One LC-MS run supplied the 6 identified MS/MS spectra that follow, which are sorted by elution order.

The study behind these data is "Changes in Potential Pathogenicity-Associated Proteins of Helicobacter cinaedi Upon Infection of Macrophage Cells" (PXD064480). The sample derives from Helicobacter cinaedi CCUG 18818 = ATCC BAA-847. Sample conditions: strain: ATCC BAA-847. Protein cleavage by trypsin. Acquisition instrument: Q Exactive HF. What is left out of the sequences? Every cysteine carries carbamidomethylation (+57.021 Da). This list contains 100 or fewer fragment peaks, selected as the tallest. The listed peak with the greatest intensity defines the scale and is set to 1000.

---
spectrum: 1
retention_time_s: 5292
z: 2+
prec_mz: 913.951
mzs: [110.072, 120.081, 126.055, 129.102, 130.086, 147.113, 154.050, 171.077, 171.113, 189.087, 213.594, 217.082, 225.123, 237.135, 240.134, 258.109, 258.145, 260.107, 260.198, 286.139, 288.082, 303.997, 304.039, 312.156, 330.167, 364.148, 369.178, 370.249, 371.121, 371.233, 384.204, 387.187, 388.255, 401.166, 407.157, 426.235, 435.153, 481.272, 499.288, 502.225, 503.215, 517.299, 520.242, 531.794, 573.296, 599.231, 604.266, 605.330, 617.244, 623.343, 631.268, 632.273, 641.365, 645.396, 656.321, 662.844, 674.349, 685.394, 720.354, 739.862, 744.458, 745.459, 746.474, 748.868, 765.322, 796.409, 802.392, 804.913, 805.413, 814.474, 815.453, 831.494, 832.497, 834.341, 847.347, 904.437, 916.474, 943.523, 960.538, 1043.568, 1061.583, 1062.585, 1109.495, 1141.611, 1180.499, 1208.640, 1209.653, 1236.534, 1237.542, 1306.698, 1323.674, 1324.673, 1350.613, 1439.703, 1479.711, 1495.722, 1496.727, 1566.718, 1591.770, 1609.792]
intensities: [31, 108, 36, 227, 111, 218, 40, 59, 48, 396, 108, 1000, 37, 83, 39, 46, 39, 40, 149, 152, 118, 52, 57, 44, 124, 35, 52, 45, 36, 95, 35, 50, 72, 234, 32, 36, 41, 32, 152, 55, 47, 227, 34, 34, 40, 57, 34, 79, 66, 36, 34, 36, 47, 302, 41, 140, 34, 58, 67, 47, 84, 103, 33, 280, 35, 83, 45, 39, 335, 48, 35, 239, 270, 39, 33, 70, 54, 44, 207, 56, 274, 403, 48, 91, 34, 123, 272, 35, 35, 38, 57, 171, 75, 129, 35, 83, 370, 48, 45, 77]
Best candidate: SELGDDFTESVKEQLK via the M+2 peak - very high
PTMs: none
Backbone bonds with an ion: 14 of 15
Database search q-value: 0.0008
Assignments: 120.081 (immonium F); 129.102 (y1-H2O); 130.086 (y1-NH3); 147.113 (y1); 171.113 (int(LG)); 189.087 (a2); 217.082 (b2); 240.134 (int(KE-H2O)); 258.109 (int(EQ)); 258.145 (int(KE)); 260.198 (y2); 286.139 (int(LGD)); 288.082 (int(GDD)); 312.156 (b3-H2O); 330.167 (b3); 364.148 (int(DFT)); 369.178 (b4-H2O); 371.233 (y3-NH3); 387.187 (b4); 388.255 (y3); 401.166 (int(LGDD)); 435.153 (int(GDDF)); 499.288 (y4-H2O); 517.299 (y4); 599.231 (b6-H2O); 617.244 (b6); 645.396 (y5); 739.862 (y13-NH3^2); 744.458 (y6); 745.459 (y6 iso1); 796.409 (y14-NH3^2); 804.913 (y14^2); 805.413 (y14^2 iso1); 814.474 (y7-NH3); 831.494 (y7); 832.497 (y7 iso1); 847.347 (b8-H2O); 904.437 (p-NH3^2); 943.523 (y8-NH3); 960.538 (y8); 1043.568 (y9-H2O); 1061.583 (y9); 1062.585 (y9 iso1); 1180.499 (b11); 1208.640 (y10); 1209.653 (y10 iso1); 1323.674 (y11); 1324.673 (y11 iso1); 1495.722 (y13); 1496.727 (y13 iso1); 1591.770 (y14-NH3)

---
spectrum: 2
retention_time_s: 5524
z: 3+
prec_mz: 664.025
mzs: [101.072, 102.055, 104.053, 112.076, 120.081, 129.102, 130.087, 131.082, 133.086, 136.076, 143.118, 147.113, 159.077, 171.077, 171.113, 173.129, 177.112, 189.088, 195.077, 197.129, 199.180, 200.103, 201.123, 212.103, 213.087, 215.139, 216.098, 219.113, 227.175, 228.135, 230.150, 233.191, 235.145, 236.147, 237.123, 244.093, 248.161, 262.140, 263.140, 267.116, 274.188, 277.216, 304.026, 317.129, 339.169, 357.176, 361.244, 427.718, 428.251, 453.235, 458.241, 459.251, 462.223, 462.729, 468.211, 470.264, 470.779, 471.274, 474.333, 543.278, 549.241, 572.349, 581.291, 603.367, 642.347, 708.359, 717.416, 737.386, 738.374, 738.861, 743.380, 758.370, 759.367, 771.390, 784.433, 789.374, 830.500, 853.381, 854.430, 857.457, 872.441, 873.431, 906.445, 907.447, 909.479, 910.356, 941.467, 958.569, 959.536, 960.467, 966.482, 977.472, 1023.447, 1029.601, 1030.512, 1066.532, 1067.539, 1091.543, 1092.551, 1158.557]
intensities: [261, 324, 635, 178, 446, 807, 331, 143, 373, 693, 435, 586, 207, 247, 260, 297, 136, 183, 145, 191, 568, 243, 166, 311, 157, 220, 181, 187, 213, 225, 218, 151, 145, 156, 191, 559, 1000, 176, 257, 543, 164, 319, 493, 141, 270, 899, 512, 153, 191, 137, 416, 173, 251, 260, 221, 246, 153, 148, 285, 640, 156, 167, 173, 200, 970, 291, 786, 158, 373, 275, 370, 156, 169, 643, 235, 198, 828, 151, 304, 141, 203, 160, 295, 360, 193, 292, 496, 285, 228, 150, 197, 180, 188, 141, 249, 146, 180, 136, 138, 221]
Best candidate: KGEIDVETSAQLNELITK via the M+2 peak - very high
PTMs: none
Backbone bonds with an ion: 14 of 17
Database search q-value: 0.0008
Assignments: 101.072 (immonium Q); 102.055 (immonium E); 129.102 (y1-H2O); 130.087 (y1-NH3); 147.113 (y1); 230.150 (y2-H2O); 248.161 (y2); 263.140 (b5-H2O^2); 339.169 (int(LNE-H2O)); 357.176 (int(LNE)); 361.244 (y3); 427.718 (b8-H2O^2); 428.251 (b4); 470.264 (int(LNEL)); 470.779 (y8-H2O^2); 471.274 (y8-NH3^2); 474.333 (y4); 543.278 (b5); 603.367 (y5); 642.347 (b6); 717.416 (y6); 771.390 (b7); 830.500 (y7); 854.430 (b8-H2O); 872.441 (b8); 941.467 (b9-H2O); 958.569 (y8); 1029.601 (y9); 1030.512 (b10); 1158.557 (b11)

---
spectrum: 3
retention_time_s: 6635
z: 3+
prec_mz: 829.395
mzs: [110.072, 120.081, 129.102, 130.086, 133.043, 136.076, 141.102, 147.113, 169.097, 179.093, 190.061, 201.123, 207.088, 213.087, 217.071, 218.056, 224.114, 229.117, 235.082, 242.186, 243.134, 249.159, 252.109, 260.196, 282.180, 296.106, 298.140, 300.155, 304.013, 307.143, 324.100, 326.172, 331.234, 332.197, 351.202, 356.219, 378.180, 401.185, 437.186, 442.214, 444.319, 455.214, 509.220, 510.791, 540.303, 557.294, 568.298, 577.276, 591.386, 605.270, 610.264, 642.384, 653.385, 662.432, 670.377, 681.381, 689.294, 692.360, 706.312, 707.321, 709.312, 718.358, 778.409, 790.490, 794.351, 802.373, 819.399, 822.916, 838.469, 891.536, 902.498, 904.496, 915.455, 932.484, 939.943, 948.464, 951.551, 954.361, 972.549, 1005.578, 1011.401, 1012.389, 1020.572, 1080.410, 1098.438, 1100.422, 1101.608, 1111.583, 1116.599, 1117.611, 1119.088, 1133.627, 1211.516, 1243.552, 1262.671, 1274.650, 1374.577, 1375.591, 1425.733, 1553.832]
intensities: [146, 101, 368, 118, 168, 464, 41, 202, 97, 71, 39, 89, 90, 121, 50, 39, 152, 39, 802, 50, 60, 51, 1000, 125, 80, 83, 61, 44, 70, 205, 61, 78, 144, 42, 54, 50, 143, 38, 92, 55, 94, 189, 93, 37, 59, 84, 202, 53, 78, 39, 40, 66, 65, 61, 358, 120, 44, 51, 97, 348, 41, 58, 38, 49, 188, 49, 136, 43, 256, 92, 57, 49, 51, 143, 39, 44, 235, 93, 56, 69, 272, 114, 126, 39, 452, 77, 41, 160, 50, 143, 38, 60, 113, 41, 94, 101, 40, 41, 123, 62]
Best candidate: KEGIEIPAICYLSGCSPTMACK via the M+1 peak - very high
PTMs: only the fixed ones
Backbone bonds with an ion: 15 of 21
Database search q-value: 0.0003
Source protein: NADH dehydrogenase subunit G (nuoG, A0AAI8MLV2)
Residues: 27-48
Taxon: Helicobacter cinaedi
Assignments: 129.102 (y1-H2O); 130.086 (y1-NH3); 133.043 (immonium C(cam)); 136.076 (immonium Y); 147.113 (y1); 282.180 (int(IPA)); 298.140 (b3-NH3); 300.155 (int(EGI)); 307.143 (y2); 356.219 (int(IEI)); 378.180 (y3); 401.185 (int(PTMA)); 437.186 (int(ICY)); 442.214 (int(PAIC)); 509.220 (y4); 557.294 (b5); 605.270 (int(PAICY)); 610.264 (y5); 642.384 (a6); 670.377 (b6); 707.321 (y6); 718.358 (int(PAICYL)); 794.351 (y7); 838.469 (b8); 951.551 (b9); 1011.401 (y9); 1098.438 (y10); 1111.583 (b10); 1211.516 (y11); 1274.650 (b11); 1374.577 (y12); 1375.591 (y12 iso1)

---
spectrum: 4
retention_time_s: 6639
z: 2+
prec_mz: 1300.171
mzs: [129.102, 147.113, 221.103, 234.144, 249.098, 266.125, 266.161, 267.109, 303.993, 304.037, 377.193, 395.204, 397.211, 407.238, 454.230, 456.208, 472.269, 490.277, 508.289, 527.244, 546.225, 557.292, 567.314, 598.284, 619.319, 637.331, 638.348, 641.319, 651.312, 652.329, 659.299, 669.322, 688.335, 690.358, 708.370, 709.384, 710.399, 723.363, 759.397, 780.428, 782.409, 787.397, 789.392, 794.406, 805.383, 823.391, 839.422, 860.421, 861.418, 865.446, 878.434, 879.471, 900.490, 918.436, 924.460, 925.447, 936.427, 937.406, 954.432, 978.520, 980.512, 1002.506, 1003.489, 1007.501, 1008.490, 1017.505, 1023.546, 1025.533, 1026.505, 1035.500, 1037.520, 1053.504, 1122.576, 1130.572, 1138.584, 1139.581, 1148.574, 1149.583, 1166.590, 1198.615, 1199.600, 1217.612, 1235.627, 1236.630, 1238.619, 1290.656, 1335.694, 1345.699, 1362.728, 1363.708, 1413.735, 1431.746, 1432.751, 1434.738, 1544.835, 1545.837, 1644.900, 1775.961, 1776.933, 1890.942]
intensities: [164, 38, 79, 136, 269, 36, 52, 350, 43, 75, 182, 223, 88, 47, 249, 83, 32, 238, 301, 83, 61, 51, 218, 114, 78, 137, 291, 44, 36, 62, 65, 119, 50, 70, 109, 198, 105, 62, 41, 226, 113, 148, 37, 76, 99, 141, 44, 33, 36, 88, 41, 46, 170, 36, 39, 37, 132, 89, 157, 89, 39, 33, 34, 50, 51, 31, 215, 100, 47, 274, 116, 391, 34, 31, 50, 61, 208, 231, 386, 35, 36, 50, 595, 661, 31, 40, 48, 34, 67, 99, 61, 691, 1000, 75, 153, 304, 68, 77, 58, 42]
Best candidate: EHKIEADMVIPVPDSGVAAALGYSK via the M+2 peak - very high
PTMs: none
Backbone bonds with an ion: 20 of 24
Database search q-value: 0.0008
Source protein: Amidophosphoribosyltransferase (purF, A0AAI8MPA0)
Residues: 285-309
Taxon: Helicobacter cinaedi
Assignments: 129.102 (y1-H2O); 147.113 (y1); 234.144 (y2); 249.098 (b2-H2O); 266.161 (int(HK)); 267.109 (b2); 377.193 (b3-H2O); 395.204 (b3); 397.211 (y3); 454.230 (y4); 456.208 (int(PDSGV)); 490.277 (b4-H2O); 508.289 (b4); 527.244 (int(PDSGVA)); 567.314 (y5); 619.319 (b5-H2O); 637.331 (b5); 638.348 (y6); 690.358 (b6-H2O); 708.370 (b6); 709.384 (y7); 780.428 (y8); 805.383 (b7-H2O); 823.391 (b7); 879.471 (y18-NH3^2); 936.427 (b8-H2O); 937.406 (b8-NH3); 954.432 (b8); 1007.501 (b20-NH3^2); 1023.546 (y11); 1035.500 (b9-H2O); 1053.504 (b9); 1138.584 (y12); 1139.581 (y12 iso1); 1148.574 (b10-H2O); 1149.583 (b10-H2O iso1); 1166.590 (b10); 1217.612 (y13-H2O); 1235.627 (y13); 1236.630 (y13 iso1); 1290.656 (p-NH3^2); 1345.699 (b12-NH3); 1362.728 (b12); 1413.735 (y15-H2O); 1431.746 (y15); 1432.751 (y15 iso1); 1544.835 (y16); 1545.837 (y16 iso1)

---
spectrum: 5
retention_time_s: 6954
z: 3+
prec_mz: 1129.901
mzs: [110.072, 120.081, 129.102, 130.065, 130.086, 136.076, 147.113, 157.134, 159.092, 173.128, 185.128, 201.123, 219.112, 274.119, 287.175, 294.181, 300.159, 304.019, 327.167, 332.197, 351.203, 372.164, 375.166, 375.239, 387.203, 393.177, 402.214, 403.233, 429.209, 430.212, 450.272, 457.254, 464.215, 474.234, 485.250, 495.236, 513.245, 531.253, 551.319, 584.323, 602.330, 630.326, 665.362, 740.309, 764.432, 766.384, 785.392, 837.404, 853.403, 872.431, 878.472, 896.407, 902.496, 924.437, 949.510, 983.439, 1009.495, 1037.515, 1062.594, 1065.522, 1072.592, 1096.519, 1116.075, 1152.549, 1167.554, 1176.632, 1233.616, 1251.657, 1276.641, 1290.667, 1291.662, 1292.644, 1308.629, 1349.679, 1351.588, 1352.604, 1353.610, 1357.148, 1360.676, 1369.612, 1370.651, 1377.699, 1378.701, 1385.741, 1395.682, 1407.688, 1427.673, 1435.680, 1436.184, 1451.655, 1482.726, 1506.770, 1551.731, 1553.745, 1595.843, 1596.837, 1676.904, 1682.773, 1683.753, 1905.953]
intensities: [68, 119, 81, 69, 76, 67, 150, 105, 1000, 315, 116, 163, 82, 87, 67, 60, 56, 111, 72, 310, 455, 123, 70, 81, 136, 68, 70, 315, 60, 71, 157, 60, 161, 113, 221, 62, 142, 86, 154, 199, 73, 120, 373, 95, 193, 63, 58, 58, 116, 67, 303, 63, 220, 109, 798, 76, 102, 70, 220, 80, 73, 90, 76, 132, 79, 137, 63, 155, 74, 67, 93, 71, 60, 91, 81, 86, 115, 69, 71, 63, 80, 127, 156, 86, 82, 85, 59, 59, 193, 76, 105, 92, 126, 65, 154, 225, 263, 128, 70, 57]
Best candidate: SLWSGVSGMQAHQIALDVESNNIANVNTVGFK via the M+1 peak - high
PTMs: none
Backbone bonds with an ion: 21 of 31
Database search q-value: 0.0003
Source protein: Flagellar hook protein FlgE (flgE, A0AAI8QG01)
Residues: 4-35
Taxon: Helicobacter cinaedi
Assignments: 110.072 (immonium H); 120.081 (immonium F); 129.102 (y1-H2O); 130.086 (y1-NH3); 147.113 (y1); 157.134 (int(IA-CO)); 159.092 (immonium W); 173.128 (a2); 185.128 (int(IA)); 201.123 (b2); 274.119 (int(WS)); 294.181 (y2); 351.203 (y3); 387.203 (b3); 429.209 (int(SNNI)); 430.212 (int(WSGV)); 450.272 (y4); 474.234 (b4); 513.245 (b5-H2O); 531.253 (b5); 551.319 (y5); 602.330 (a6); 630.326 (b6); 665.362 (y6); 764.432 (y7); 878.472 (y8); 949.510 (y9); 1062.594 (y10); 1176.632 (y11); 1290.667 (y12); 1291.662 (y12 iso1); 1352.604 (b13-NH3); 1353.610 (b13-NH3 iso1); 1360.676 (y13-NH3); 1377.699 (y13); 1378.701 (y13 iso1); 1482.726 (b14); 1506.770 (y14); 1553.745 (b15)

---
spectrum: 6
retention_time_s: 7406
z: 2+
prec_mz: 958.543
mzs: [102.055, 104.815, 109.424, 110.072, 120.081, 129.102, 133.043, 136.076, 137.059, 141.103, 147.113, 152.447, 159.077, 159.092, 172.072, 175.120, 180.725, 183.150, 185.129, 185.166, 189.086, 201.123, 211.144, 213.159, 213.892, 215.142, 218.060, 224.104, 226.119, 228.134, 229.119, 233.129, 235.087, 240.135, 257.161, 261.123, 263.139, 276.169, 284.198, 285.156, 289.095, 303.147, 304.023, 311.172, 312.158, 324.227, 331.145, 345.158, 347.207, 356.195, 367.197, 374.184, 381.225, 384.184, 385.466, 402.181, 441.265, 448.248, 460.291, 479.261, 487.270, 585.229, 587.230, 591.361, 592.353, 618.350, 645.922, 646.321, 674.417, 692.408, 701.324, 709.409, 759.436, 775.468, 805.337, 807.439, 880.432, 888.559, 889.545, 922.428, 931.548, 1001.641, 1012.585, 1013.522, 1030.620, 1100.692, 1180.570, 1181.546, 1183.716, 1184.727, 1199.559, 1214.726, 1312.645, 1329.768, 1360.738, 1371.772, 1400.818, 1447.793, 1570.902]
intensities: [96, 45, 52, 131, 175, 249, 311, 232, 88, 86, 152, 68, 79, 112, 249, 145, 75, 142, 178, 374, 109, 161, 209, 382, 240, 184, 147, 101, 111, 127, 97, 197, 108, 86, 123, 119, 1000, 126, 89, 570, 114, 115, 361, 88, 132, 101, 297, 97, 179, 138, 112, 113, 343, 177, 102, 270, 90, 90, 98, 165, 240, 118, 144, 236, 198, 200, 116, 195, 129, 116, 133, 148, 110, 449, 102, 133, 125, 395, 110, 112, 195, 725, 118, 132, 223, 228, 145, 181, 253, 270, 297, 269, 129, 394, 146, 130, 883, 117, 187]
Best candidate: IACGIADNVLLTTLLATR via the M+1 peak - very high
PTMs: only the fixed ones
Backbone bonds with an ion: 15 of 17
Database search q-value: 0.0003
Source protein: Coenzyme A biosynthesis bifunctional protein CoaBC (coaBC, A0AAI8QI43)
Residues: 105-122
Taxon: Helicobacter cinaedi
Assignments: 133.043 (immonium C(cam)); 175.120 (y1); 185.129 (b2); 276.169 (y2); 289.095 (int(ACG)); 331.145 (int(CGI)); 345.158 (b3); 347.207 (y3); 374.184 (a4); 402.181 (b4); 460.291 (y4); 674.417 (y6); 692.408 (y13-NH3^2); 701.324 (b7); 775.468 (y7); 888.559 (y8); 1001.641 (y9); 1100.692 (y10); 1214.726 (y11); 1329.768 (y12); 1400.818 (y13); 1570.902 (y15)